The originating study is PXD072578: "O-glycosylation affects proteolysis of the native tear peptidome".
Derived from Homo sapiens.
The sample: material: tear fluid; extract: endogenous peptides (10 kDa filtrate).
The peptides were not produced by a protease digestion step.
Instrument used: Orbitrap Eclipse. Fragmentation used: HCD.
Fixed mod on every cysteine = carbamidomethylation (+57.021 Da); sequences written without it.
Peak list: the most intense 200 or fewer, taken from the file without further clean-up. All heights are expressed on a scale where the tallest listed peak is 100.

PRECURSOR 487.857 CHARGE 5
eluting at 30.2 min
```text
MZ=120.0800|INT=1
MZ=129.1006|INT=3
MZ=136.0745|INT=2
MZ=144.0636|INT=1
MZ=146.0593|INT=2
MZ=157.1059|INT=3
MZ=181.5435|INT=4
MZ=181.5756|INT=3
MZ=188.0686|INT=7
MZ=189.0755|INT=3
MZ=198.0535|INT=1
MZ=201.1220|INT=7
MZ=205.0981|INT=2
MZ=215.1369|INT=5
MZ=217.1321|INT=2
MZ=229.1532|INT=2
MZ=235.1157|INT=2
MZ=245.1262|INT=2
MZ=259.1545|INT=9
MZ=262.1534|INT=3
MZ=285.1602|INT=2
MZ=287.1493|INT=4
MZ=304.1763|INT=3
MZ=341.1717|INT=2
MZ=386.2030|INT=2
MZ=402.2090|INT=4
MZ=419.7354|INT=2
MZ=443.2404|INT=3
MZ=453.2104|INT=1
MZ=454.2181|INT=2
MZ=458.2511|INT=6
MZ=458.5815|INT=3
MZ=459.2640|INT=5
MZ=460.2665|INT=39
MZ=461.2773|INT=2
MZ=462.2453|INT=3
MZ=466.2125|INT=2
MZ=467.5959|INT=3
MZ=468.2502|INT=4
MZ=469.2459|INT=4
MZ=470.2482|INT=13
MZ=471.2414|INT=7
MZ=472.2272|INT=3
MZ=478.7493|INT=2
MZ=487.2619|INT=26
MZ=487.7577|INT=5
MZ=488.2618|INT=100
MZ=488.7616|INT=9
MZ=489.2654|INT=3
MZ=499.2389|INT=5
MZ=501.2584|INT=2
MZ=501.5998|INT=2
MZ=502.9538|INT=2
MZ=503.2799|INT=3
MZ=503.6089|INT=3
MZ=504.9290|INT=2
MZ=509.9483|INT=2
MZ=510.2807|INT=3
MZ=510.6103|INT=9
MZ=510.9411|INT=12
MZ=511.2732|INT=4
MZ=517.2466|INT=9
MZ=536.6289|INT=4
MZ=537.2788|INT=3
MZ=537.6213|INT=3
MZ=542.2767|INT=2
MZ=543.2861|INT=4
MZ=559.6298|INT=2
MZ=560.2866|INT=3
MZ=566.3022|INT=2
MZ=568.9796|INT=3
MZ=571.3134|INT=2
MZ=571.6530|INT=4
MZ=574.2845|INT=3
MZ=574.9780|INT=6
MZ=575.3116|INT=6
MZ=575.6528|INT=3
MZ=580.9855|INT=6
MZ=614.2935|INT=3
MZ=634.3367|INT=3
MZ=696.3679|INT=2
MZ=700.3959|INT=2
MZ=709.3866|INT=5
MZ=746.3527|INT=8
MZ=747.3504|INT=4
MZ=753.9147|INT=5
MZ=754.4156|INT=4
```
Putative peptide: KCLDPVDTPNPTRRKPGKCPV - good
Calculated mass: 2434.2573 Da
Backbone bonds with an ion: 8 of 20
Taxon: Homo sapiens
Observed mass: 2434.249 Da
Residues whose order the peaks leave open: K1-L3, P9-P16, G17-C19, P20-V21
Labelled peaks:
215.1369 → y2
402.2090 → b3
499.2389 → b4-H2O
502.9538 → y13 3+
517.2466 → b4
536.6289 → y14 3+
560.2866 → y5
574.9780 → y15 3+
575.3116 → y15 3+ 13C
614.2935 → b5
753.9147 → y13 2+
754.4156 → y13 2+ 13C